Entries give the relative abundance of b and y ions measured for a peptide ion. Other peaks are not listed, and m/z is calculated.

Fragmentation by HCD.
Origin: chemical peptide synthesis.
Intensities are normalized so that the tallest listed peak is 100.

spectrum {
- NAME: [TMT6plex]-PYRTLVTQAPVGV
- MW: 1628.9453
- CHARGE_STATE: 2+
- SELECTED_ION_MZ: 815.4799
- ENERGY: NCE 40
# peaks
118.086 [3] y1
175.108 [8] y2
274.176 [12] y3
371.229 [29] y4
442.266 [6] y5
480.297 [12] b6^2
490.286 [5] b2
530.821 [24] b7^2
594.851 [100] b8^2
630.369 [47] b9^2
646.387 [5] b3
678.896 [10] b10^2
728.430 [3] b11^2
747.435 [2] b4
756.940 [2] b12^2
860.519 [7] b5
959.588 [7] b6
1060.635 [13] b7
1188.694 [22] b8
1259.731 [16] b9
}

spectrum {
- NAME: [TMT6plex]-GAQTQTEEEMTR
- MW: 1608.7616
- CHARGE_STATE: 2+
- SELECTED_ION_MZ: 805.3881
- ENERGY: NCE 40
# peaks
175.119 [100] y1
276.167 [20] y2
287.192 [57] b1
358.229 [54] b2
407.207 [54] y3
486.287 [71] b3
536.250 [49] y4
587.335 [41] b4
665.292 [47] y5
715.394 [56] b5
794.335 [14] y6
816.441 [26] b6
895.383 [19] y7
945.484 [35] b7
1023.441 [11] y8
1074.526 [29] b8
1124.489 [19] y9
1203.569 [30] b9
1252.547 [9] y10
1323.584 [14] y11
1334.610 [3] b10
}

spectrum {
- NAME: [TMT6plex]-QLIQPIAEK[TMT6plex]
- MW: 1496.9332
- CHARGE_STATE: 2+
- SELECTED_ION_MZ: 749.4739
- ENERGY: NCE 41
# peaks
358.229 [100] b1
376.276 [32] y1
471.313 [77] b2
505.318 [16] y2
576.355 [29] y3
584.397 [37] b3
689.440 [6] y4
712.456 [28] b4
786.492 [41] y5
809.508 [1] b5
914.551 [3] y6
922.592 [2] b6
993.629 [1] b7
1027.635 [2] y7
1140.719 [2] y8
}

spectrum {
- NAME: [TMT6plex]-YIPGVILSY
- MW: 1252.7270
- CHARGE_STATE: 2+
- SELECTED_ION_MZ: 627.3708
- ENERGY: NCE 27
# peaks
182.081 [8] y1
269.113 [26] y2
382.197 [7] y3
393.234 [2] b1
495.281 [1] y4
506.318 [17] b2
660.392 [15] b4
748.424 [2] y7
759.460 [94] b5
872.544 [100] b6
985.628 [28] b7
1072.660 [2] b8
}

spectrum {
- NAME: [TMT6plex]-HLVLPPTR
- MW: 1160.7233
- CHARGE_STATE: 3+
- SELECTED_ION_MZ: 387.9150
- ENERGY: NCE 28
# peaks
175.119 [5] y1
184.118 [2] b1^2
235.640 [39] y4^2
240.660 [14] b2^2
276.167 [2] y2
290.194 [21] b3^2
292.182 [2] y5^2
346.736 [4] b4^2
367.229 [38] b1
373.219 [29] y3
470.272 [100] y4
480.313 [56] b2
579.382 [47] b3
583.356 [22] y5
682.425 [3] y6
692.466 [8] b4
}

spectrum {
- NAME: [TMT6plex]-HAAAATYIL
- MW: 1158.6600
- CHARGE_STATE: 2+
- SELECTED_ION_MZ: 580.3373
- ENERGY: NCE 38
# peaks
132.102 [4] y1
245.186 [4] y2
290.674 [14] b4^2
326.192 [9] b5^2
367.229 [5] b1
376.716 [4] b6^2
438.266 [6] b2
509.297 [11] y4
580.334 [100] y5
651.378 [12] b5
752.425 [14] b6
915.489 [5] b7
}

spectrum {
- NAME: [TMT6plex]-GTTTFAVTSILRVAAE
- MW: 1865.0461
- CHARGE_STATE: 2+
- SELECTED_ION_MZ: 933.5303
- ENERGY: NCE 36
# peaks
148.060 [15] y1
219.098 [9] y2
287.192 [46] b1
388.239 [52] b2
489.287 [45] b3
545.304 [15] y5
590.335 [61] b4
658.388 [24] y6
737.403 [55] b5
739.432 [79] b12^2
771.472 [12] y7
788.967 [21] b13^2
808.440 [100] b6
824.485 [40] b14^2
858.504 [20] y8
860.004 [47] b15^2
907.509 [51] b7
959.552 [53] y9
1008.556 [25] b8
1058.620 [30] y10
1095.588 [17] b9
1129.658 [43] y11
1208.672 [6] b10
1276.726 [28] y12
1321.756 [9] b11
1377.774 [19] y13
1478.821 [15] y14
1579.869 [10] y15
}

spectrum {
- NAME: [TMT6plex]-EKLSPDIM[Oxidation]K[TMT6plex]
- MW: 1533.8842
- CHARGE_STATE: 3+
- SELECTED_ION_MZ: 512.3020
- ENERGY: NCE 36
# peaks
244.158 [2] b2^2
262.159 [7] y2^2
300.700 [2] b3^2
318.701 [14] y3^2
344.216 [7] b4^2
376.276 [87] y1
392.742 [15] b5^2
424.741 [62] y5^2
450.255 [2] b6^2
487.308 [96] b2
506.797 [2] b7^2
523.311 [67] y2
600.392 [51] b3
636.395 [30] y3
687.424 [100] b4
751.422 [28] y4
784.477 [44] b5
848.475 [27] y5
899.504 [23] b6
935.507 [2] y6
1012.588 [4] b7
}

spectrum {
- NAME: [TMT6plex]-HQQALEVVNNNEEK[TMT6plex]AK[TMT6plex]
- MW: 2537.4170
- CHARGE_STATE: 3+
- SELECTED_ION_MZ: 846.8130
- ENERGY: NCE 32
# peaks
347.695 [40] b4^2
367.229 [100] b1
376.276 [80] y1
402.789 [40] y3^2
404.237 [20] b5^2
447.313 [40] y2
467.310 [40] y4^2
468.759 [80] b6^2
495.288 [60] b2
518.293 [40] b7^2
588.853 [20] y6^2
623.346 [40] b3
645.875 [40] y7^2
694.383 [60] b4
702.896 [40] y8^2
752.430 [40] y9^2
801.964 [40] y10^2
804.571 [20] y3
807.467 [40] b5
866.486 [40] y11^2
923.028 [40] y12^2
933.613 [20] y4
936.510 [60] b6
958.546 [60] y13^2
1022.576 [40] y14^2
1035.578 [40] b7
1046.563 [40] b14^2
1082.082 [40] b15^2
1086.605 [60] y15^2
1134.647 [40] b8
1176.699 [20] y6
1404.785 [40] y8
1503.853 [20] y9
}

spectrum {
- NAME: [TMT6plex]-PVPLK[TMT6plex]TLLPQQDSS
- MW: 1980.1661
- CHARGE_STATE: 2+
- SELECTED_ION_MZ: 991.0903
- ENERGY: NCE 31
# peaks
327.223 [2] b1
426.291 [64] b2
436.167 [12] y4
564.226 [3] y5
604.413 [47] b7^2
636.428 [6] b4
660.955 [100] b8^2
661.279 [77] y6
709.481 [4] b9^2
773.510 [18] b10^2
774.363 [11] y7
837.540 [13] b11^2
895.053 [31] b12^2
938.569 [8] b13^2
993.686 [9] b5
1094.734 [7] b6
1207.818 [20] b7
1320.902 [45] b8
1345.752 [2] y10
1555.889 [10] y12
}

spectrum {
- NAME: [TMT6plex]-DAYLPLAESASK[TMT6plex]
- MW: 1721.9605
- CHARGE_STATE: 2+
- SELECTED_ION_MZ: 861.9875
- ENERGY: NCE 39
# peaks
345.197 [27] b1
376.276 [14] y1
411.232 [4] y6^2
416.234 [44] b2
463.308 [19] y2
516.300 [1] y8^2
534.345 [12] y3
579.298 [100] b3
621.377 [23] y4
692.382 [57] b4
750.419 [13] y5
789.434 [5] b5
821.457 [17] y6
902.518 [8] b6
934.541 [6] y7
973.556 [6] b7
1031.593 [70] y8
1102.598 [5] b8
1144.677 [10] y9
1189.630 [2] b9
1260.667 [2] b10
1307.741 [4] y10
1378.778 [4] y11
}

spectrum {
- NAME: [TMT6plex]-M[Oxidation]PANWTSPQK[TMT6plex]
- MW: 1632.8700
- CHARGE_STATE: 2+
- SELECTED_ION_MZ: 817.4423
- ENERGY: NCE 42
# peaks
376.276 [54] y1
377.206 [25] b1
504.334 [11] y2
545.295 [2] b3
601.387 [100] y3
659.338 [2] b4
688.419 [41] y4
789.467 [20] y5
975.546 [7] y6
1089.589 [3] y7
1160.626 [1] y8
1257.679 [6] y9
}